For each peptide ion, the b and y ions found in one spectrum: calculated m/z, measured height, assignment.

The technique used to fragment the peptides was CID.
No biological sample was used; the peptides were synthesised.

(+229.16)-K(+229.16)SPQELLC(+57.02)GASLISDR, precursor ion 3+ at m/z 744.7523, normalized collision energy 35
290.15 : 1.0 (y2) | 294.22 : 2.0 (b1^2) | 337.73 : 6.0 (b2^2) | 377.18 : 10.0 (y3) | 386.26 : 1.0 (b3^2) | 450.29 : 23.0 (b4^2)
489.74 : 6.0 (y9^2) | 490.26 : 10.0 (y4) | 514.81 : 100.0 (b5^2) | 546.28 : 2.0 (y10^2) | 571.35 : 88.0 (b6^2) | 587.43 : 9.0 (b1)
602.82 : 3.0 (y11^2) | 603.35 : 11.0 (y5) | 627.89 : 72.0 (b7^2) | 674.46 : 10.0 (b2) | 690.38 : 27.0 (y6) | 707.91 : 27.0 (b8^2)
731.37 : 3.0 (y13^2) | 736.42 : 13.0 (b9^2) | 761.42 : 10.0 (y7) | 771.51 : 2.0 (b3) | 771.94 : 20.0 (b10^2) | 779.90 : 3.0 (y14^2)
815.46 : 28.0 (b11^2) | 818.44 : 50.0 (y8) | 872.00 : 11.0 (b12^2) | 899.57 : 4.0 (b4) | 928.54 : 23.0 (b13^2) | 972.06 : 4.0 (b14^2)
978.47 : 66.0 (y9) | 1028.61 : 11.0 (b5) | 1029.57 : 64.0 (b15^2) | 1091.55 : 31.0 (y10) | 1141.70 : 6.0 (b6) | 1204.64 : 14.0 (y11)
1254.78 : 9.0 (b7) | 1333.68 : 6.0 (y12) | 1558.79 : 3.0 (y14) | 1645.82 : 2.0 (y15)

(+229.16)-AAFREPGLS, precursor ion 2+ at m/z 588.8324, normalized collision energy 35
219.13 : 2.0 (y2) | 301.21 : 14.0 (b1) | 338.21 : 30.0 (b4^2) | 372.24 : 12.0 (b2) | 373.21 : 16.0 (y4) | 402.73 : 45.0 (b5^2)
403.21 : 22.0 (y7^2) | 451.26 : 3.0 (b6^2) | 479.77 : 25.0 (b7^2) | 502.25 : 2.0 (y5) | 519.31 : 14.0 (b3) | 536.31 : 100.0 (b8^2)
658.35 : 14.0 (y6) | 675.41 : 7.0 (b4) | 804.46 : 9.0 (b5) | 805.42 : 16.0 (y7) | 876.46 : 19.0 (y8) | 958.53 : 4.0 (b7)
1071.61 : 1.0 (b8)

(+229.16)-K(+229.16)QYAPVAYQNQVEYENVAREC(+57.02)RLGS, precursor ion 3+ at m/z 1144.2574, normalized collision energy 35
358.25 : 1.2 (b2^2) | 432.26 : 6.1 (y4) | 439.22 : 12.2 (y7^2) | 439.78 : 2.4 (b3^2) | 474.74 : 20.7 (y8^2) | 523.82 : 18.3 (b5^2)
524.27 : 3.7 (y9^2) | 573.36 : 36.6 (b6^2) | 581.29 : 52.4 (y10^2) | 587.43 : 37.8 (b1) | 592.29 : 41.5 (y5) | 608.88 : 57.3 (b7^2)
645.81 : 3.7 (y11^2) | 690.41 : 11.0 (b8^2) | 715.49 : 32.9 (b2) | 721.33 : 12.2 (y6) | 727.35 : 67.1 (y12^2) | 754.44 : 40.2 (b9^2)
791.87 : 14.6 (y13^2) | 811.46 : 28.1 (b10^2) | 841.40 : 9.8 (y14^2) | 875.49 : 41.5 (b11^2) | 877.43 : 8.5 (y7) | 878.55 : 52.4 (b3)
905.43 : 13.4 (y15^2) | 925.02 : 40.2 (b12^2) | 948.47 : 11.0 (y8) | 949.59 : 100.0 (b4) | 962.45 : 11.0 (y16^2) | 989.54 : 62.2 (b13^2)
1026.48 : 9.8 (y17^2) | 1046.64 : 21.9 (b5) | 1047.54 : 18.3 (y9) | 1071.08 : 24.4 (b14^2) | 1108.01 : 25.6 (y18^2) | 1135.60 : 3.7 (b15^2)
1145.71 : 13.4 (b6) | 1161.58 : 15.9 (y10) | 1192.62 : 3.7 (b16^2) | 1193.07 : 7.3 (y20^2) | 1216.75 : 28.1 (b7) | 1241.59 : 84.1 (y21^2)
1242.15 : 26.8 (b17^2) | 1277.11 : 67.1 (y22^2) | 1290.62 : 1.2 (y11) | 1355.72 : 32.9 (b19^2) | 1358.64 : 46.3 (y23^2) | 1379.81 : 31.7 (b8)
1420.24 : 86.6 (b20^2) | 1422.67 : 57.3 (y24^2) | 1453.69 : 11.0 (y12) | 1500.26 : 7.3 (b21^2) | 1507.87 : 15.9 (b9) | 1578.31 : 1.2 (b22^2)
1582.73 : 7.3 (y13) | 1621.91 : 24.4 (b10) | 1681.80 : 2.4 (y14) | 1749.97 : 6.1 (b11) | 1809.85 : 1.2 (y15) | 1849.04 : 4.9 (b12)
1923.90 : 2.4 (y16) | 1978.08 : 13.4 (b13)

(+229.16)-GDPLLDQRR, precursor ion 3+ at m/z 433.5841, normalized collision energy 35
175.12 : 4.0 (y1) | 230.14 : 30.0 (y3^2) | 287.19 : 1.0 (b1) | 344.20 : 1.0 (y5^2) | 400.74 : 4.0 (y6^2) | 402.22 : 70.0 (b2)
449.27 : 100.0 (y7^2) | 459.28 : 5.0 (y3) | 499.27 : 2.0 (b3) | 562.82 : 3.0 (b8^2) | 574.31 : 1.0 (y4) | 612.36 : 4.0 (b4)
840.47 : 11.0 (b6)

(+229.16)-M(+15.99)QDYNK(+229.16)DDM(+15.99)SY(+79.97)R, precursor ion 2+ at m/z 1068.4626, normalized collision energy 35
377.21 : 3.0 (b1) | 418.15 : 3.0 (y2) | 441.64 : 5.0 (y6^2) | 505.26 : 7.0 (b2) | 620.29 : 59.0 (b3) | 652.22 : 71.0 (y4)
677.29 : 2.0 (y8^2) | 685.34 : 7.0 (b7^2) | 758.82 : 7.0 (y9^2) | 767.24 : 86.0 (y5) | 783.35 : 6.0 (b4) | 882.27 : 9.0 (y6)
897.40 : 7.0 (b5) | 981.41 : 4.0 (b11^2) | 1239.53 : 5.0 (y7) | 1254.66 : 8.0 (b6) | 1353.57 : 11.0 (y8) | 1369.68 : 100.0 (b7)
1484.71 : 87.0 (b8) | 1516.63 : 65.0 (y9) | 1631.74 : 8.0 (b9) | 1961.81 : 2.0 (b11)

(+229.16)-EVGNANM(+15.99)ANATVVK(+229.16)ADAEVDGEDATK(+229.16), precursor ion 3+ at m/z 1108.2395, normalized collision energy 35
376.28 : 5.6 (y1) | 548.36 : 38.9 (y3) | 629.35 : 5.6 (b4) | 663.39 : 11.1 (y4) | 700.38 : 5.6 (b5) | 814.43 : 5.6 (b6)
849.45 : 72.2 (y6) | 903.98 : 11.1 (y13^2) | 937.51 : 16.7 (b14^2) | 953.51 : 11.1 (y14^2) | 964.48 : 16.7 (y7) | 973.03 : 11.1 (b15^2)
1030.55 : 44.4 (b16^2) | 1053.57 : 11.1 (y16^2) | 1063.55 : 16.7 (y8) | 1066.06 : 16.7 (b17^2) | 1089.09 : 11.1 (y17^2) | 1130.59 : 16.7 (b18^2)
1146.54 : 11.1 (b9) | 1180.12 : 16.7 (b19^2) | 1181.63 : 5.6 (y19^2) | 1237.63 : 100.0 (b20^2) | 1263.63 : 50.0 (y10) | 1312.17 : 5.6 (y21^2)
1330.67 : 5.6 (b22^2) | 1347.69 : 5.6 (y22^2) | 1378.65 : 11.1 (y11) | 1388.18 : 55.6 (b23^2) | 1423.70 : 5.6 (b24^2) | 1433.22 : 16.7 (y24^2)
1449.69 : 11.1 (y12) | 1482.75 : 11.1 (y25^2) | 1516.76 : 5.6 (b13)

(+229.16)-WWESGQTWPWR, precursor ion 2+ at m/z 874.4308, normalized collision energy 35
361.20 : 3.0 (y2) | 416.25 : 46.0 (b1) | 458.25 : 32.0 (y3) | 602.33 : 31.0 (b2) | 644.33 : 27.0 (y4) | 731.37 : 68.0 (b3)
745.38 : 13.0 (y5) | 818.40 : 33.0 (b4) | 875.42 : 2.0 (b5) | 930.46 : 46.0 (y7) | 1003.48 : 31.0 (b6) | 1017.49 : 99.0 (y8)
1104.53 : 41.0 (b7) | 1146.53 : 54.0 (y9) | 1290.61 : 35.0 (b8) | 1332.61 : 100.0 (y10) | 1387.66 : 6.0 (b9) | 1573.74 : 15.0 (b10)

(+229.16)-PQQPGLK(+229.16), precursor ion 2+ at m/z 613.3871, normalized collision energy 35
327.22 : 1.0 (b1) | 376.28 : 22.0 (y1) | 386.25 : 1.0 (y5^2) | 450.28 : 5.0 (y6^2) | 455.28 : 22.0 (b2) | 489.36 : 7.0 (y2)
546.38 : 9.0 (y3) | 583.34 : 74.0 (b3) | 643.43 : 100.0 (y4) | 680.39 : 4.0 (b4) | 737.41 : 4.0 (b5) | 771.49 : 7.0 (y5)
850.50 : 13.0 (b6) | 899.55 : 3.0 (y6)

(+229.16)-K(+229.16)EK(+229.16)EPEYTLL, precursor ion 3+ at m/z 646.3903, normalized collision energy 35
245.19 : 6.9 (y2) | 358.74 : 10.3 (b2^2) | 537.37 : 10.3 (b3^2) | 587.43 : 10.3 (b1) | 601.89 : 68.9 (b4^2) | 714.94 : 51.7 (b6^2)
735.39 : 10.3 (y6) | 796.47 : 48.3 (b7^2) | 846.99 : 100.0 (b8^2) | 903.53 : 24.1 (b9^2)

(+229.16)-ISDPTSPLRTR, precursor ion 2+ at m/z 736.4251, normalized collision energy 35
343.25 : 3.0 (b1) | 430.29 : 3.0 (b2) | 545.31 : 100.0 (b3) | 642.37 : 2.0 (b4) | 649.37 : 4.0 (b10^2) | 830.45 : 1.0 (b6)
927.50 : 71.0 (b7) | 1129.60 : 1.0 (y10) | 1297.73 : 3.0 (b10)

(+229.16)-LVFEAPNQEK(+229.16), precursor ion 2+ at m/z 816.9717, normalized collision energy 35
343.25 : 29.0 (b1) | 376.28 : 18.0 (y1) | 422.74 : 1.0 (y5^2) | 442.32 : 38.0 (b2) | 505.32 : 7.0 (y2) | 589.39 : 23.0 (b3)
633.38 : 7.0 (y3) | 718.43 : 76.0 (b4) | 747.42 : 5.0 (y4) | 789.47 : 67.0 (b5) | 844.47 : 100.0 (y5) | 886.52 : 1.0 (b6)
915.51 : 62.0 (y6) | 1000.57 : 4.0 (b7) | 1044.55 : 26.0 (y7) | 1128.63 : 5.0 (b8) | 1191.62 : 49.0 (y8) | 1257.67 : 13.0 (b9)
1290.69 : 31.0 (y9)

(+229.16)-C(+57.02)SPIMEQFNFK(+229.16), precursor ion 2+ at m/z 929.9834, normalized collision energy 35
376.28 : 38.0 (y1) | 390.20 : 19.0 (b1) | 456.76 : 3.0 (y5^2) | 477.23 : 22.0 (b2) | 523.34 : 17.0 (y2) | 574.29 : 5.0 (b3)
586.80 : 100.0 (y7^2) | 637.39 : 18.0 (y3) | 643.34 : 2.0 (y8^2) | 687.37 : 25.0 (b4) | 691.87 : 3.0 (y9^2) | 735.39 : 2.0 (y10^2)
784.46 : 28.0 (y4) | 818.41 : 19.0 (b5) | 912.51 : 49.0 (y5) | 947.45 : 25.0 (b6) | 1041.56 : 29.0 (y6) | 1075.51 : 21.0 (b7)
1172.60 : 28.0 (y7) | 1222.58 : 12.0 (b8) | 1285.68 : 5.0 (y8) | 1336.62 : 16.0 (b9) | 1382.73 : 48.0 (y9) | 1469.77 : 24.0 (y10)
1483.69 : 18.0 (b10)

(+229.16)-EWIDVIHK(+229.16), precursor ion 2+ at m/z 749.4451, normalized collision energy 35
359.21 : 22.0 (b1) | 376.28 : 48.0 (y1) | 513.33 : 56.0 (y2) | 545.29 : 26.0 (b2) | 561.81 : 2.0 (b7^2) | 570.34 : 7.0 (y7^2)
626.42 : 34.0 (y3) | 658.38 : 26.0 (b3) | 725.49 : 75.0 (y4) | 773.40 : 100.0 (b4) | 840.51 : 37.0 (y5) | 872.47 : 48.0 (b5)
953.60 : 24.0 (y6) | 985.56 : 57.0 (b6) | 1122.61 : 30.0 (b7) | 1139.68 : 38.0 (y7)

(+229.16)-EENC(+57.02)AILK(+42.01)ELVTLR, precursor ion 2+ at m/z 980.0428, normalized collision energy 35
359.21 : 32.0 (b1) | 389.25 : 19.0 (y3) | 488.32 : 59.0 (y4) | 507.32 : 21.0 (y8^2) | 601.40 : 69.0 (y5) | 602.30 : 47.0 (b3)
679.84 : 10.0 (b9^2) | 730.45 : 24.0 (y6) | 736.39 : 5.0 (b10^2) | 762.33 : 15.0 (b4) | 833.37 : 72.0 (b5) | 836.44 : 9.0 (b12^2)
900.55 : 39.0 (y7) | 946.45 : 97.0 (b6) | 1013.64 : 100.0 (y8) | 1059.53 : 46.0 (b7) | 1126.72 : 38.0 (y9) | 1197.76 : 35.0 (y10)
1229.64 : 32.0 (b8) | 1357.79 : 25.0 (y11) | 1358.68 : 46.0 (b9) | 1471.77 : 60.0 (b10) | 1570.83 : 19.0 (b11) | 1600.87 : 11.0 (y13)